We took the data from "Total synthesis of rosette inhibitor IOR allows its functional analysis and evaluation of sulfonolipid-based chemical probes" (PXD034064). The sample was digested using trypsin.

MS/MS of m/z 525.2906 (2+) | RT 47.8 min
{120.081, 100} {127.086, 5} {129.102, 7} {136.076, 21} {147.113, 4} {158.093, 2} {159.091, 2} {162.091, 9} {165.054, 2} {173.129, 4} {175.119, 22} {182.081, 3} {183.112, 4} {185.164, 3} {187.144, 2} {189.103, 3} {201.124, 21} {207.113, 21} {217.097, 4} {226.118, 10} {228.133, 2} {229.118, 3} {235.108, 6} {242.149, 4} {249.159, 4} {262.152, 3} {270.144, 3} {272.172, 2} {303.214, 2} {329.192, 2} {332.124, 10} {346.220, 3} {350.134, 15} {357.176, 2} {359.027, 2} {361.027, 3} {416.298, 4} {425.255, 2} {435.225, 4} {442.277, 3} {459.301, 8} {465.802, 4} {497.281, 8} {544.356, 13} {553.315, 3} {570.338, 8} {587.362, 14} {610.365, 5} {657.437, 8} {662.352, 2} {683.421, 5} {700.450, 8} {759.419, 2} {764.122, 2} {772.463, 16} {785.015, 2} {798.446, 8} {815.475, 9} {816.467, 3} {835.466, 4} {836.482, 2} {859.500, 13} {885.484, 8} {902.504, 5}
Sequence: FSDIQLK(+43.01)R 90%
Mods: carbamylation on K7
Precursor mass error: +0.1 ppm
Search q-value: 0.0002
From protein: C-1-tetrahydrofolate synthase, cytoplasmic (PTSG_09498, F2UL65)
Position in protein: 481-488
Order not shown by the fragments: none
Peak labels:
{120.081, 100}(F immonium) {127.086, 5}(unknown) {129.102, 7}(unknown) {136.076, 21}(unknown) {147.113, 4}(unknown) {158.093, 2}(y1-NH3) {159.091, 2}(unknown) {162.091, 9}(unknown) {165.054, 2}(unknown) {173.129, 4}(unknown) {175.119, 22}(y1) {182.081, 3}(unknown) {183.112, 4}(unknown) {185.164, 3}(unknown) {187.144, 2}(unknown) {189.103, 3}(unknown) {201.124, 21}(internal DI-CO) {207.113, 21}(a2) {217.097, 4}(b2-H2O) {226.118, 10}(unknown) {228.133, 2}(unknown) {229.118, 3}(internal DI) {235.108, 6}(b2) {242.149, 4}(internal IQ) {249.159, 4}(unknown) {262.152, 3}(unknown) {270.144, 3}(unknown) {272.172, 2}(unknown) {303.214, 2}(unknown) {329.192, 2}(y2-NH3) {332.124, 10}(b3-H2O) {346.220, 3}(y2) {350.134, 15}(b3) {357.176, 2}(internal DIQ) {359.027, 2}(unknown) {361.027, 3}(unknown) {416.298, 4}(unknown) {425.255, 2}(unknown) {435.225, 4}(unknown) {442.277, 3}(y3-NH3) {459.301, 8}(y3) {465.802, 4}(unknown) {497.281, 8}(unknown) {544.356, 13}(unknown) {553.315, 3}(unknown) {570.338, 8}(y4-NH3) {587.362, 14}(y4) {610.365, 5}(unknown) {657.437, 8}(unknown) {662.352, 2}(unknown) {683.421, 5}(y5-NH3) {700.450, 8}(y5) {759.419, 2}(unknown) {764.122, 2}(unknown) {772.463, 16}(unknown) {785.015, 2}(unknown) {798.446, 8}(y6-NH3) {815.475, 9}(y6) {816.467, 3}(unknown) {835.466, 4}(unknown) {836.482, 2}(unknown) {859.500, 13}(unknown) {885.484, 8}(y7-NH3) {902.504, 5}(y7)